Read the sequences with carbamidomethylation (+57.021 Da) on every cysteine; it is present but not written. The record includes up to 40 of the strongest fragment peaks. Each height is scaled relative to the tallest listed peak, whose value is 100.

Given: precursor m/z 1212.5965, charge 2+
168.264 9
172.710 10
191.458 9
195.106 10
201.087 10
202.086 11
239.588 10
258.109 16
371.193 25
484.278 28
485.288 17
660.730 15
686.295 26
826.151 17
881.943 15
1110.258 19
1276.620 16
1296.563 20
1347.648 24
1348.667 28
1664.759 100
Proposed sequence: GAEILIYPSAIGFLEEDSNEEK [60%]
Observed mass: 2423.178 Da
Assignments:
int(AE): 201.09
int(SN): 202.09
b(3): 258.11
b(4): 371.19
b(5): 484.28
b(5) 13C: 485.29
y(11): 1296.56
y(15): 1664.76

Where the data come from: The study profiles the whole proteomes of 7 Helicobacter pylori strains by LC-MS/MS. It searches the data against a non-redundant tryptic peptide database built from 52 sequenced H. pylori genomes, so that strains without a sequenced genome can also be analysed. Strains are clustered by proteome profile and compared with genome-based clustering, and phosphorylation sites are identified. Recorded for this sample: organism: Helicobacter pylori. Proteins were subjected to digestion with trypsin.